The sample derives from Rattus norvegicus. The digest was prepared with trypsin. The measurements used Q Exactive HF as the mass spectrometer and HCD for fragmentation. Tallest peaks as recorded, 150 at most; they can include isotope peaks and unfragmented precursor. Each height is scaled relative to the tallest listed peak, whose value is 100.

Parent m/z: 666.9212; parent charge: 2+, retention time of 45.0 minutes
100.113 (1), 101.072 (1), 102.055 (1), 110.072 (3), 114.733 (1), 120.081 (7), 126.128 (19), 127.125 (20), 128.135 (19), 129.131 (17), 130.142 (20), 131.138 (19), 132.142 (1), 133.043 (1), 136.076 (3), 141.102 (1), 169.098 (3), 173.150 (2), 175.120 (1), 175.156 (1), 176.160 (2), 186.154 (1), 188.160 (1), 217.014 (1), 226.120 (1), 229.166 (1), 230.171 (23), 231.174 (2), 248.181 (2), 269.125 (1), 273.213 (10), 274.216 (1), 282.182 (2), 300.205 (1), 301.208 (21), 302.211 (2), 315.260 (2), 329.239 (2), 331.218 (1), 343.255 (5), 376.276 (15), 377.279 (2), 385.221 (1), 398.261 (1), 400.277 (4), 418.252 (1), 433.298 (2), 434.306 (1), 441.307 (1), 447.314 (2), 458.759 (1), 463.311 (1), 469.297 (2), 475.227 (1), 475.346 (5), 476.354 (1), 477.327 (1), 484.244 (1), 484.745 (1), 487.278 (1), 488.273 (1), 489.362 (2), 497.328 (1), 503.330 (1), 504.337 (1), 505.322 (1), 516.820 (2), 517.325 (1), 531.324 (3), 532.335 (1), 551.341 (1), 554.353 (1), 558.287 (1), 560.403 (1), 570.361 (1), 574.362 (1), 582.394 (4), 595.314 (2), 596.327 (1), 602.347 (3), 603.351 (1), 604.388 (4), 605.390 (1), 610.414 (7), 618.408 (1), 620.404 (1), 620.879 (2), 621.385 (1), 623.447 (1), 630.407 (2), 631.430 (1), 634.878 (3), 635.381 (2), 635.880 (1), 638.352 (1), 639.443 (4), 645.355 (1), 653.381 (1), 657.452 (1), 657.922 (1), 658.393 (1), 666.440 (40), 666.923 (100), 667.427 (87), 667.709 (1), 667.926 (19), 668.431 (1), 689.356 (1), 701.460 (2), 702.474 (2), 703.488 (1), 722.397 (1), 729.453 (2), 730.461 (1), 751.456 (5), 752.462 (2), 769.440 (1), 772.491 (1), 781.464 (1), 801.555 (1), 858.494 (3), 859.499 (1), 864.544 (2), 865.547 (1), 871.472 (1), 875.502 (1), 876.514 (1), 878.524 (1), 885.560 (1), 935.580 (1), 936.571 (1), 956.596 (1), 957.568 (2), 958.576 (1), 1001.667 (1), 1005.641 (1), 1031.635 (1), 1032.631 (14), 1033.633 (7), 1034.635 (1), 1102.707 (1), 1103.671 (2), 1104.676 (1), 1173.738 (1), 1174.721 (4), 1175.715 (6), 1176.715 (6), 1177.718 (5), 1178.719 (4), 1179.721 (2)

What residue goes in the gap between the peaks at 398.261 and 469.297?
The gap amounts to 71.036; the matching residue is alanine (A) at residue mass 71.037.

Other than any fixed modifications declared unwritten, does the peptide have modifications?
Yes, the peptide is modified: a TMT 6/10/11-plex tag on the N-terminus and a TMT 6/10/11-plex tag on K8.

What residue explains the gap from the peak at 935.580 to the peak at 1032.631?
Peak-to-peak difference 97.051; matches proline (P), residue mass 97.053.

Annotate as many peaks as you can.
y1+ at 376.28, y2+ at 475.35, y3+ at 604.39, y4+ at 751.46, y5+ at 864.54, y6+ at 935.58, y7+ at 1032.63, y7++ at 516.82, b1+ at 301.21, b2+ at 398.26, b3+ at 469.30, b5+ at 729.45, b6+ at 858.49, b7+ at 957.57, a1+ at 273.21, a3+ at 441.31, a5+ at 701.46, prec++ at 666.92, int(PAL) at 282.18, imm E at 102.06, imm F at 120.08, tag ion at 230.17, reporter at 126.13, reporter at 127.13, reporter at 128.14, reporter at 129.13, reporter at 130.14, reporter at 131.14, reporter M+1 at 132.14, tag ion M+1 at 231.17, a1+ M+1 at 274.22, b1+ M+1 at 302.21, y1+ M+1 at 377.28, y7++ M+1 at 517.33, y3+ M+1 at 605.39, prec++ M+1 at 667.43, prec++ M+2 at 667.93, prec++ M+3 at 668.43, b5+ M+1 at 730.46, y4+ M+1 at 752.46, b6+ M+1 at 859.50, y5+ M+1 at 865.55, b7+ M+1 at 958.58, y7+ M+1 at 1033.63, y7+ M+2 at 1034.64

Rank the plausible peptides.
* [+229.1629]-APALFEVK[+229.1629] - confident

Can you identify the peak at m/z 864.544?
For m/z 864.544, the assignment is y5+: the last 5 residues (LFEVK), charge 1+.